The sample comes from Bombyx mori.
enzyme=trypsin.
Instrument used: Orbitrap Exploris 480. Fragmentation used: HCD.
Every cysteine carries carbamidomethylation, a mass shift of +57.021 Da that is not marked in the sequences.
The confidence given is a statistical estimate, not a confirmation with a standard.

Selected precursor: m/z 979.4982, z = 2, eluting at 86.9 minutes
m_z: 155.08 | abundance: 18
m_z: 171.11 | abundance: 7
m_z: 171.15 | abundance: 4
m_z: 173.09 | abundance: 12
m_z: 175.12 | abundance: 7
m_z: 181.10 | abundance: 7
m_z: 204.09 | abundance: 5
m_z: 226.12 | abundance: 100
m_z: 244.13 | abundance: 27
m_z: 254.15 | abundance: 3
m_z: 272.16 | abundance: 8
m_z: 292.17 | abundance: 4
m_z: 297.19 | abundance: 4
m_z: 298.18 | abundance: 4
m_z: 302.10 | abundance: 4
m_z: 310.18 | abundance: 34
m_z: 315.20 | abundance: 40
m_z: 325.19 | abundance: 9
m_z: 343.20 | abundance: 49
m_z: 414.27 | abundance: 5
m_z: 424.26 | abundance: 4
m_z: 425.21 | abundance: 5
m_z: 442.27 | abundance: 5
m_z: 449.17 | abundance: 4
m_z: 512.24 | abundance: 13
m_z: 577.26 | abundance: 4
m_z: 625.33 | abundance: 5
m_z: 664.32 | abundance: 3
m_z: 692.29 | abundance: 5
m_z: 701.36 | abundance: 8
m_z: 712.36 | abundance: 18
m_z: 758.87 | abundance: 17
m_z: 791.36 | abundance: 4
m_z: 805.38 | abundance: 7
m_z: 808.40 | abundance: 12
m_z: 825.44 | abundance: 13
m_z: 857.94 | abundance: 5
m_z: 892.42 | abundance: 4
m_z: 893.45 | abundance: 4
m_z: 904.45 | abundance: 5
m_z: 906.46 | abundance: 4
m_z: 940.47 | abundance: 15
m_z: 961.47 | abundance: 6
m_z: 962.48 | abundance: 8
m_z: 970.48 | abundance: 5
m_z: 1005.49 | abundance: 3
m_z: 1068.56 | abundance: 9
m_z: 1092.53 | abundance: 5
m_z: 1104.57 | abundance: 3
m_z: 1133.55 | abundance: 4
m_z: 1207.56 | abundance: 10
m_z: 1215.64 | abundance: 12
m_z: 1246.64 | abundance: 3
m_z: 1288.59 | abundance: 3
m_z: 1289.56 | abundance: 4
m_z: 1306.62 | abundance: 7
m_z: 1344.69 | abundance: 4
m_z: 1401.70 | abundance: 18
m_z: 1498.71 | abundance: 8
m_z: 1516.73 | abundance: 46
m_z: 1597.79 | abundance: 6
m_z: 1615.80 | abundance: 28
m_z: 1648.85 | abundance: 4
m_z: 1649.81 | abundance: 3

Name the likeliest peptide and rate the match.
ATAVVN(deam)GEFKDISLSDYK
Probability: 99%
Also possible: none found

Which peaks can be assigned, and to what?
226.12 (b3-H2O) | 343.20 (b4) | 1516.73 (y13) | 315.20 (a4) | 310.18 (y2) | 1615.80 (y14) | 244.13 (b3) | 712.36 (y6) | 1401.70 (y12) | 155.08 (b2-H2O) | 758.87 (y13++) | 940.47 (y8) | 512.24 (y4) | 825.44 (y7) | 808.40 (y14++) | 1215.64 (y10) | 173.09 (b2) | 325.19 (b4-H2O) | 1068.56 (y9) | 701.36 (y12++) | 1498.71 (y13-H2O) | 272.16 (int TAV) | 171.11 (int AV) | 1597.79 (y14-H2O) | 425.21 (y3) | 625.33 (y5) | 442.27 (b5) | 970.48 (parent-H2O++) | 857.94 (y15++) | 414.27 (a5) | 893.45 (y16++) | 424.26 (b5-H2O) | 1133.55 (b11) | 302.10 (int N(deam)GE) | 292.17 (y2-H2O) | 1246.64 (b12) | 254.15 (int TAV-H2O)